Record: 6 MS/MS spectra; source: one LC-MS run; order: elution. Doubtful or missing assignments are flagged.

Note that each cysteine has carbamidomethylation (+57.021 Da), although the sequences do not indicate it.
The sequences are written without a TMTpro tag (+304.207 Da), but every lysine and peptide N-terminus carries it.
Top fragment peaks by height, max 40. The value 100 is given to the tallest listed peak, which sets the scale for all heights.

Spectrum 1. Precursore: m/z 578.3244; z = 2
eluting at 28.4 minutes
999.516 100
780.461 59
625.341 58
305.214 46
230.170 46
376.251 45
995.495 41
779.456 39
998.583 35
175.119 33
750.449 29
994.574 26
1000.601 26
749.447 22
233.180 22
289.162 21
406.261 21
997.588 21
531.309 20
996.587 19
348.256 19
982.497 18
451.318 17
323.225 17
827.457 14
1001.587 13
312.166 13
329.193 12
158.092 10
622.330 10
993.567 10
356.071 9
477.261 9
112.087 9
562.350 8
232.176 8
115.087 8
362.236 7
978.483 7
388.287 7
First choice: no reliable match

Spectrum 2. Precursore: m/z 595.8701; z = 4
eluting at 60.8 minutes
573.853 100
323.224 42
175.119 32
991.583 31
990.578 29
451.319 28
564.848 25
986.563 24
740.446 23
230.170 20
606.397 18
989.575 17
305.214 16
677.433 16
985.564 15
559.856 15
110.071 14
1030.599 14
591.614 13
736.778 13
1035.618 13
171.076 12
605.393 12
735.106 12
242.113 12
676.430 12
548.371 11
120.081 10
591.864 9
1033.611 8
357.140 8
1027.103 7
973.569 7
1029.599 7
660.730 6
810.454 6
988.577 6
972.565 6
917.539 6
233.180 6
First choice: none found

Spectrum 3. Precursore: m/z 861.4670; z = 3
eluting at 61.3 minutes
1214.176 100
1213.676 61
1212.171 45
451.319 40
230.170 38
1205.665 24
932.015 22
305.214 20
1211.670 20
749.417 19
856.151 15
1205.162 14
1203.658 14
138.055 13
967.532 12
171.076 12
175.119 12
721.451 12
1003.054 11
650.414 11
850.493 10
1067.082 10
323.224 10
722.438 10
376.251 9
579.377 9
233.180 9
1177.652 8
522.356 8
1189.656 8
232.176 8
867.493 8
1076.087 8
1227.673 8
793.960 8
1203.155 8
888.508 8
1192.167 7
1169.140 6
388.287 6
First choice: unidentified

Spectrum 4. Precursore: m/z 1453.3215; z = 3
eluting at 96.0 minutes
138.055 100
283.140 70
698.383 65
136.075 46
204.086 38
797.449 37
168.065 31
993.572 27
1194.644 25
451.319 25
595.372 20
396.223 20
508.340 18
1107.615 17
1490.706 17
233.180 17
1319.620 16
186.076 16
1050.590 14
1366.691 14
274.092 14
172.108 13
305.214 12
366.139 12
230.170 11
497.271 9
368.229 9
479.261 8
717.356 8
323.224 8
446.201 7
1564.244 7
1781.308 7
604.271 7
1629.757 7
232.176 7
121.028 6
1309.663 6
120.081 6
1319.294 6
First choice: none found

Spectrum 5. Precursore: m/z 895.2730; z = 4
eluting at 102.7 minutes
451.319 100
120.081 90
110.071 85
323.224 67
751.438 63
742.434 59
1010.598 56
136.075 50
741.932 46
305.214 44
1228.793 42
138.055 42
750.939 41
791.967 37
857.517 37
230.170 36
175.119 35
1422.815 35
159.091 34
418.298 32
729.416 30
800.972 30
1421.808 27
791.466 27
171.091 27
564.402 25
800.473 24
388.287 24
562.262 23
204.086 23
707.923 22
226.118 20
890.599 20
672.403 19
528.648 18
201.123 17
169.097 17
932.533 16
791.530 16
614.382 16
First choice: no peptide assigned

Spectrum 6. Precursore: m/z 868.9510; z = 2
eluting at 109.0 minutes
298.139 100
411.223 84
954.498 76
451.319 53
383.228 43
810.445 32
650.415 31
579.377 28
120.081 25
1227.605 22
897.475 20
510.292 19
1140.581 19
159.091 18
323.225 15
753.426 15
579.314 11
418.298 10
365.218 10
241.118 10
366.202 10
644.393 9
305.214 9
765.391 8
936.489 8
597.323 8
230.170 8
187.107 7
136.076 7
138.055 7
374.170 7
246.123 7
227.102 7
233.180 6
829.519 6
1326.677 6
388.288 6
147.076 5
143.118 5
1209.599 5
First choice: no confident match

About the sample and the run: This sample is of Homo sapiens origin. The protein sample was treated with trypsin for digestion. The instrument in this experiment was Orbitrap Exploris 480; ions were fragmented by HCD.